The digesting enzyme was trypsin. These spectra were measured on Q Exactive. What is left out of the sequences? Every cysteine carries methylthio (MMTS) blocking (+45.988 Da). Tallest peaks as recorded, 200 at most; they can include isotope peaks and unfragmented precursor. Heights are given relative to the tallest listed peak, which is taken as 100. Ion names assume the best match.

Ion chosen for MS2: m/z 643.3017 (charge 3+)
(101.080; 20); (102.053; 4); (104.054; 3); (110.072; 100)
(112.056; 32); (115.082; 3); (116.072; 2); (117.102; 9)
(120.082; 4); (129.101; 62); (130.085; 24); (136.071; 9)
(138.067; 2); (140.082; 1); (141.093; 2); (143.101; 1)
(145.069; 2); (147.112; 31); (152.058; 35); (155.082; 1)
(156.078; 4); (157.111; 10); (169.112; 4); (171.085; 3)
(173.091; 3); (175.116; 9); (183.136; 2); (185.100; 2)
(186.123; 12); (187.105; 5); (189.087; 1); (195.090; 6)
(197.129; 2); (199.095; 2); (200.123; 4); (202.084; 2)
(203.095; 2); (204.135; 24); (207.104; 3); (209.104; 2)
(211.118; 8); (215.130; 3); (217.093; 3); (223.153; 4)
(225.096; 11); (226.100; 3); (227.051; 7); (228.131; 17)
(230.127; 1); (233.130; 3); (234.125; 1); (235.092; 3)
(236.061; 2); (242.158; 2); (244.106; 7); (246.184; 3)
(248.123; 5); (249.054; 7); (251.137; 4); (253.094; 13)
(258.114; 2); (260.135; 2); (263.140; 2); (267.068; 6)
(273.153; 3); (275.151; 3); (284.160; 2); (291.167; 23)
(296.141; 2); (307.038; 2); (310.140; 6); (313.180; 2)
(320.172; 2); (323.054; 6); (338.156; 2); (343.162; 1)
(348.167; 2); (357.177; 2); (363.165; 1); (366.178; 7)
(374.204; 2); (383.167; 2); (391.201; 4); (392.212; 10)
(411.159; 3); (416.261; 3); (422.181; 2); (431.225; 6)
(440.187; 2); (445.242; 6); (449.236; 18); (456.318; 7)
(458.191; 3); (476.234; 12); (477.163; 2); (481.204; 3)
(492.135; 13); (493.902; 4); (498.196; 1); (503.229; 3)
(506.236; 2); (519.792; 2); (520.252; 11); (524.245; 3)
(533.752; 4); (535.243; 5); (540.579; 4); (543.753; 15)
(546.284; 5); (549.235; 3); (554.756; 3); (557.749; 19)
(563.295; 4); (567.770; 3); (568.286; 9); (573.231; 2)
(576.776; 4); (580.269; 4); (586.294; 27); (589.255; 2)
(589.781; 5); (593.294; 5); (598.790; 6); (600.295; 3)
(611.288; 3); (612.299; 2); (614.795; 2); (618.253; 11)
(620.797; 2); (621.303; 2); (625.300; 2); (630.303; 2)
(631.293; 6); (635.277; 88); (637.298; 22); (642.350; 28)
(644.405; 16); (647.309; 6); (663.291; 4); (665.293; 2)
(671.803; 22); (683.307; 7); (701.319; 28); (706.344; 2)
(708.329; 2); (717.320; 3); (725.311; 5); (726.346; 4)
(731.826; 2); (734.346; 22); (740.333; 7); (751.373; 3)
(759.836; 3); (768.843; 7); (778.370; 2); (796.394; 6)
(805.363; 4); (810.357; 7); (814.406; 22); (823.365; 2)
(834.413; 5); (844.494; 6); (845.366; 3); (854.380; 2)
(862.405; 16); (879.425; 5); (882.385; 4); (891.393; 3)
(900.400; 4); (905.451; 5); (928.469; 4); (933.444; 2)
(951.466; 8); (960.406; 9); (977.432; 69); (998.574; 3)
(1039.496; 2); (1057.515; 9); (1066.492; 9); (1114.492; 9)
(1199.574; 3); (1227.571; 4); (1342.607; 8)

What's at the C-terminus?
The residue is lysine (K).

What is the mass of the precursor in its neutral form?
Mass (neutral) 1926.883 Da, computed as (m/z − 1.00728) × 3.

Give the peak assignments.
| m/z | ion |
|---|---|
| 147.112 | y1 |
| 204.135 | y2 |
| 291.167 | y3 |
| 392.212 | y4 |
| 449.236 | y5 |
| 586.294 | y6 |
| 701.319 | y7 |
| 814.406 | y8 |
| 951.466 | y9 |
| 476.234 | y9^2+ |
| 1066.492 | y10 |
| 533.752 | y10^2+ |
| 647.309 | y12^2+ |
| 320.172 | b2 |
| 520.252 | b4 |
| 635.277 | b5 |
| 734.346 | b6 |
| 862.405 | b7 |
| 977.432 | b8 |
| 1114.492 | b9 |
| 557.749 | b9^2+ |
| 1227.571 | b10 |
| 1342.607 | b11 |
| 671.803 | b11^2+ |
| 740.333 | b12^2+ |
| 768.843 | b13^2+ |
| 891.393 | b16^2+ |
| 129.101 | y1-H2O |
| 130.085 | y1-NH3 |
| 186.123 | y2-H2O |
| 187.105 | y2-NH3 |
| 273.153 | y3-H2O |
| 374.204 | y4-H2O |
| 431.225 | y5-H2O |
| 568.286 | y6-H2O |
| 683.307 | y7-H2O |
| 796.394 | y8-H2O |
| 933.444 | y9-H2O |
| 503.229 | b4-NH3 |
| 618.253 | b5-NH3 |
| 717.320 | b6-NH3 |
| 960.406 | b8-NH3 |
| 549.235 | b9-NH3^2+ |
| 663.291 | b11-NH3^2+ |
| 731.826 | b12-NH3^2+ |
| 759.836 | b13-H2O^2+ |
| 810.357 | b14-H2O^2+ |
| 854.380 | b15-NH3^2+ |
| 882.385 | b16-H2O^2+ |
| 834.413 | a7 |
| 1199.574 | a10 |
| 637.298 | prec-H2O^3+ |
| 189.087 | int. TS |
| 225.096 | int. DH-CO |
| 253.094 | int. DH |
| 343.162 | int. DVQ |
| 366.178 | int. DHI |
| 383.167 | int. HGTS |
| 411.159 | int. DHGT |
| 458.191 | int. DVQD |
| 481.204 | int. DHID |
| 110.072 | imm H |
| 226.100 | int. DH-CO isotope |

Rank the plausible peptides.
RYAEDVQDHIDHGTSGK
Conf.: secure

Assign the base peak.
The signal at m/z 110.072 corresponds to imm H, namely the immonium ion of histidine.

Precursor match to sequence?
Calc. m/z 643.3013, error +0.6 ppm.